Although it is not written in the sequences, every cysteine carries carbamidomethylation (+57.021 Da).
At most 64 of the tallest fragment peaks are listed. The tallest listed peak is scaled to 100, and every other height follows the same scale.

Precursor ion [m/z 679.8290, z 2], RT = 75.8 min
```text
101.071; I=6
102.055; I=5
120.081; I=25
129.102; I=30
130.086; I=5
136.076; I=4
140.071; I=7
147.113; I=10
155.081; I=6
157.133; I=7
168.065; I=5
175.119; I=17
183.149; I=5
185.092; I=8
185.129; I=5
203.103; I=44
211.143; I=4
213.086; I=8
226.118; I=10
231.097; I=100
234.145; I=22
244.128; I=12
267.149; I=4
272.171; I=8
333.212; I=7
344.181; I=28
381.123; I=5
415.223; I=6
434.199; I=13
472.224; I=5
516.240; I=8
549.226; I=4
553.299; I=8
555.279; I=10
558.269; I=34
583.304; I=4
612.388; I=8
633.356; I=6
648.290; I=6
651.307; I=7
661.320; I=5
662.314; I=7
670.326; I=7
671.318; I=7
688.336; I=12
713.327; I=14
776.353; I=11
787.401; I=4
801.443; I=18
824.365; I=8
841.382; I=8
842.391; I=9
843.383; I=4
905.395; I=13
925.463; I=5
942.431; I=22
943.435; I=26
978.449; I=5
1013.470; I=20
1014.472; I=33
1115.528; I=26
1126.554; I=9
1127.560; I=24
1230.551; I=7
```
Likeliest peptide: KDPLEQVDSGDR
Estimated probability: 99%
Formula: C55H91N17O23 | Calculated mass: 1357.6474 Da | Mass error: -2.9 ppm | Intensity explained: 22% | Bonds covered: 8 of 11 | Residues whose order the peaks leave open: P3-L4, S9-D11
Assigned peaks: [(175.119, "y1"), (434.199, "y4"), (549.226, "y5"), (648.290, "y6"), (776.353, "y7"), (905.395, "y8"), (1115.528, "y10"), (558.269, "y10++"), (1230.551, "y11"), (244.128, "b2"), (583.304, "b5"), (925.463, "b8"), (226.118, "b2-H2O"), (671.318, "p-NH3++"), (101.071, "immonium Q"), (102.055, "immonium E")]
Apparently also in the isolation window: TELATQCGYVSK (2+), giving y1 147.113, b2 231.097, y2 234.145, y3 333.212, b3 344.181, y5 553.299, y6 713.327, y7 841.382, y8 942.431, y9 1013.470, y10 1126.554

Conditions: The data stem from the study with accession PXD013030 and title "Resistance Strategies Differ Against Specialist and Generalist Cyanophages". Recorded for this sample: organism: Synechococcus; treatment: uninfected. Enzyme: trypsin. These are HCD spectra acquired on Q Exactive.